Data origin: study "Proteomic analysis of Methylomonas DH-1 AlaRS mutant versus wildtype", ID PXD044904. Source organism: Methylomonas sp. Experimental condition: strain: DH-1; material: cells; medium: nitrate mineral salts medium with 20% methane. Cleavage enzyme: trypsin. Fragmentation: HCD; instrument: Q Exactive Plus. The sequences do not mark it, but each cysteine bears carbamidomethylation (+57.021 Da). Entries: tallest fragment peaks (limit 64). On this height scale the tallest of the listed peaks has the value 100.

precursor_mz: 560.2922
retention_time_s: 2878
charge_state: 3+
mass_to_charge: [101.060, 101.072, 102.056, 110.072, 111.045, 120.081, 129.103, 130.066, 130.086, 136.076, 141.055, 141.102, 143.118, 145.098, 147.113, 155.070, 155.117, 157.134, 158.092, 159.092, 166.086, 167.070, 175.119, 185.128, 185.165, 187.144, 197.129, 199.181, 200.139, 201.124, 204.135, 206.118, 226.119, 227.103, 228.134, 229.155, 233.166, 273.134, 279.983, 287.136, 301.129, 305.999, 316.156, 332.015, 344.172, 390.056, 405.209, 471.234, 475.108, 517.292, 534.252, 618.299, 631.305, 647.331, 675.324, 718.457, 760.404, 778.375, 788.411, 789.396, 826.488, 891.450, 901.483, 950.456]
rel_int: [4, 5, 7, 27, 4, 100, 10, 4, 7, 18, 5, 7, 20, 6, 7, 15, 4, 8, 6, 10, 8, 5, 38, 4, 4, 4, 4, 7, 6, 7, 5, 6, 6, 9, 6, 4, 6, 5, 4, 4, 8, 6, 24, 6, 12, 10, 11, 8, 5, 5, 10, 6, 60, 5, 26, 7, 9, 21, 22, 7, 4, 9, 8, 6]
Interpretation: HYGLFGILFPETER (prob. 99%)
Modified residues: none
Formula: C80H115N19O21
Calculated mass: 1677.8515 Da
Bond coverage: 10 of 13
From protein: Poly(A) polymerase I (pcnB, A0AA91DGJ7)
Protein positions: 265-278
Order taken from the database: H1-Y2, G3-L4, T12-E13
Assignments:
| m/z | ion |
|---|---|
| 102.06 | immonium E |
| 110.07 | immonium H |
| 120.08 | immonium F |
| 136.08 | immonium Y |
| 158.09 | y1-NH3+ |
| 175.12 | y1+ |
| 227.10 | PE internal |
| 273.13 | a2+ |
| 287.14 | y2-NH3+ |
| 301.13 | b2+ |
| 316.16 | y5++ |
| 405.21 | y3+ |
| 471.23 | b4+ |
| 534.25 | y4+ |
| 618.30 | b5+ |
| 631.31 | y5+ |
| 647.33 | a6+ |
| 675.32 | b6+ |
| 778.38 | y6+ |
| 788.41 | b7+ |
| 891.45 | y7+ |